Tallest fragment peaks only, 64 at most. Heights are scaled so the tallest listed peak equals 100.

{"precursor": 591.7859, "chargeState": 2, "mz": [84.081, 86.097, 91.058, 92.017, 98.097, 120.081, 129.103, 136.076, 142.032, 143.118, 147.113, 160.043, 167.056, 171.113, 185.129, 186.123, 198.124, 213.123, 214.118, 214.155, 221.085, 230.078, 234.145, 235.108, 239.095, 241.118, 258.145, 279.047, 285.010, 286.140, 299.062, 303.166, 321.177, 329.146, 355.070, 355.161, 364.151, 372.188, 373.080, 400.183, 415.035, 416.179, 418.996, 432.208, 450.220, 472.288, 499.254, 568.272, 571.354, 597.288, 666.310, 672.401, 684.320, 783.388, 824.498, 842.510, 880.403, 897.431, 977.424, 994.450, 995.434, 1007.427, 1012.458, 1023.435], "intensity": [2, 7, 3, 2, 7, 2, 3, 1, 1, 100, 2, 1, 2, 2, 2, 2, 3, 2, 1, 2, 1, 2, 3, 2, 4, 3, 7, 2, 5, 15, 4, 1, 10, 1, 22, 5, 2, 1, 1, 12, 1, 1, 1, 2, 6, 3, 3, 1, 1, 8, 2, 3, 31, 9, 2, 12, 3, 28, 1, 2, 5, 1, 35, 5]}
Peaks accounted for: 147.113 -> y1, 234.145 -> y2, 321.177 -> y3, 450.220 -> y4, 597.288 -> y5, 684.320 -> y6, 783.388 -> y7, 897.431 -> y8, 1012.458 -> y9, 171.113 -> b1, 286.140 -> b2, 400.183 -> b3, 499.254 -> b4, 129.103 -> y1-18, 303.166 -> y3-18, 432.208 -> y4-18, 666.310 -> y6-18, 880.403 -> y8-17, 994.450 -> y9-18, 995.434 -> y9-17, 568.272 -> b5-18, 143.118 -> a1, 258.145 -> a2, 372.188 -> a3, 186.123 -> internal-NV-28, 214.118 -> internal-NV, 230.078 -> internal-DN, 235.108 -> internal-SF, 329.146 -> internal-DNV, 364.151 -> internal-SFE, 416.179 -> internal-DNVS, 84.081 -> imm. K-17, 86.097 -> imm. L/I, 120.081 -> imm. F
Top candidate: [+57.0215]-IDNVSFESSK
Reliability: 70%

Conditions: Material from Flavobacterium johnsoniae was analysed. Experimental condition: strain: CJ1827 (streptomycin-resistant derivative of ATCC 17061); material: cell lysate; medium: Casitone Yeast Extract (CYE); extract: anti-GFP co-immunoprecipitation after DSSO cross-linking. The protease used was trypsin. Data were collected on Q Exactive Plus. These are deconvoluted peaks, so an ion of higher charge, the precursor included, can appear at its 1+ m/z.